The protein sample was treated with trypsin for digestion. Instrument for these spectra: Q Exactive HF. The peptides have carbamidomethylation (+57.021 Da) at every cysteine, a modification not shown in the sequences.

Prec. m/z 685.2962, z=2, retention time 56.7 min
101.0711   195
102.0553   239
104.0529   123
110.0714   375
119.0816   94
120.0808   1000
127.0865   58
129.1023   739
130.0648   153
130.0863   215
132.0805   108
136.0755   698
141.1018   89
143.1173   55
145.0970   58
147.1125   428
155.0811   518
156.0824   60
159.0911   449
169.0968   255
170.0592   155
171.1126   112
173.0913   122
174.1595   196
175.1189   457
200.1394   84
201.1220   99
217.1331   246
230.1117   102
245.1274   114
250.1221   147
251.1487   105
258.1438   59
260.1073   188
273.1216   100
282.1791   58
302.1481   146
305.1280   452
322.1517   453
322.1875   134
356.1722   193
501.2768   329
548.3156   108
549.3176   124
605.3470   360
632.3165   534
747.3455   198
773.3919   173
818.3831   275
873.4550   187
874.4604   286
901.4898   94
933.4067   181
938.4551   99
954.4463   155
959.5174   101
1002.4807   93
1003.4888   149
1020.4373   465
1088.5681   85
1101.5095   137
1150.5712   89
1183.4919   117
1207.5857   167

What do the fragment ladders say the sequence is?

Precursor (2+) at m/z 685.2962: neutral mass 1368.578 Da.

The y series is read from the C-terminus and starts from water plus a proton (19.018):
y1 175.1189: +156.1011 = R
y(n) 501.2768: +326.1579 = an unassigned stretch
y(n) 632.3165: +131.0397 = M
y(n) 747.3455: +115.0290 = D
y(n) 818.3831: +71.0376 = A
y(n) 933.4067: +115.0236 = D
y(n) 1020.4373: +87.0306 = S
y(n) 1183.4919: +163.0546 = Y
Going from the last y ion to the whole peptide (MH+): 186.09 = W

Together the steps give WYSDADM<326.1579>R, with each open stretch written as its mass.

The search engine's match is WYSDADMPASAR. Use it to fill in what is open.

- PASA: calculated 326.159, observed 326.1579
The whole peptide comes to 1368.577 Da, against 1368.578 measured.

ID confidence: very high
Peak annotations: y1 at 175.1189; y5 at 501.2768; y6 at 632.3165; y7 at 747.3455; y8 at 818.3831; y9 at 933.4067; y10 at 1020.4373; y11 at 1183.4919; a2 at 322.1517; internal-ASA at 230.1117; immonium M at 104.0529; immonium Y at 136.0755; immonium W at 159.0911